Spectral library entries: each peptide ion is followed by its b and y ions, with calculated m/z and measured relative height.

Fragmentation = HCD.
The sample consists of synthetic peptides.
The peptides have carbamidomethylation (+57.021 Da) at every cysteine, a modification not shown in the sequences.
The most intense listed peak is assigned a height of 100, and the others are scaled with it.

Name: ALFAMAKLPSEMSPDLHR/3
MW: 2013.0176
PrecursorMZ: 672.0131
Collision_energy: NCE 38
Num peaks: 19
175.119 32 y1
185.128 36 b2
312.178 10 y2
319.174 15 y5++
332.197 21 b3
403.234 9 b4
425.262 56 y3
534.274 3 b5
540.289 14 y4
584.774 9 y10++
605.312 2 b6
637.342 48 y5
724.374 31 y6
846.491 9 b8
855.414 23 y7
984.457 8 y8
1071.489 16 y9
1168.542 100 y10
1281.626 14 y11

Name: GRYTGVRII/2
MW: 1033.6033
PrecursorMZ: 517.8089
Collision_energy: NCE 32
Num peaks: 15
132.102 14 y1
214.130 25 b2
245.186 11 y2
317.669 4 b6++
377.193 4 b3
395.720 100 b7++
401.287 7 y3
452.262 14 b8++
478.241 7 b4
489.298 4 y8++
535.262 18 b5
557.377 43 y5
634.331 25 b6
658.425 50 y6
821.488 68 y7

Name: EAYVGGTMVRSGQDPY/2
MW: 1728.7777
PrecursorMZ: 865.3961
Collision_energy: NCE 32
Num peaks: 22
182.081 4 y1
201.087 49 b2
279.134 100 y2
364.150 52 b3
394.161 13 y3
463.219 4 b4
520.240 2 b5
577.262 1 b6
666.273 1 y6
726.333 3 b14++
822.374 19 y7
921.442 14 y8
1052.483 16 y9
1064.519 5 b10
1153.531 10 y10
1208.573 2 b12
1210.552 25 y11
1267.574 100 y12
1336.631 6 b13
1366.642 26 y13
1451.658 30 b14
1529.705 3 y14

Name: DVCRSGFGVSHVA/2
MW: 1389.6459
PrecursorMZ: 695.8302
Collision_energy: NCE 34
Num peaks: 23
189.123 8 y2
215.103 4 b2
326.182 18 y3
375.133 1 b3
413.214 9 y4
440.193 6 b8++
489.727 3 b9++
531.234 7 b4
533.243 8 b10++
569.304 1 y6
588.783 1 y11++
601.772 43 b11++
618.266 3 b5
638.317 3 y12++
651.306 10 b12++
675.288 4 b6
822.356 8 b7
860.426 2 y9
879.378 26 b8
978.446 39 b9
1065.478 100 b10
1176.558 1 y11
1202.537 7 b11

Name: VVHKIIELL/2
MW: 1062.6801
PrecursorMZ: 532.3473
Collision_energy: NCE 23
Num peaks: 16
132.102 21 y1
199.144 13 b2
245.186 22 y2
336.203 9 b3
374.229 6 y3
410.258 14 b7++
433.279 79 y7++
464.298 4 b4
466.800 100 b8++
482.813 14 y8++
577.382 5 b5
690.466 14 b6
728.492 10 y6
819.509 25 b7
865.551 38 y7
932.593 18 b8

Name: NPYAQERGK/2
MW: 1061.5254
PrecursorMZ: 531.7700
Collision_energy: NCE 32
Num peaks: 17
147.113 2 y1
204.134 2 y2
212.103 10 b2
309.172 2 y5++
344.690 3 y6++
360.235 5 y3
375.166 15 b3
426.222 24 y7++
446.203 4 b4
458.717 2 b8++
474.749 100 y8++
489.278 9 y4
617.337 29 y5
688.374 67 y6
851.437 37 y7
859.406 1 b7
948.490 7 y8

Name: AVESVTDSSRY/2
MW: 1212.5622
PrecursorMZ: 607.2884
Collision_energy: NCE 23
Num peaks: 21
171.113 61 b2
182.081 5 y1
300.155 27 b3
338.182 4 y2
364.664 3 y6++
387.187 21 b4
414.198 2 y7++
425.214 9 y3
486.256 15 b5
512.246 18 y4
516.751 8 b10++
522.236 30 y9++
571.770 4 y10++
587.304 6 b6
627.273 28 y5
702.330 2 b7
728.321 100 y6
827.389 17 y7
914.421 35 y8
1032.496 3 b10
1043.464 37 y9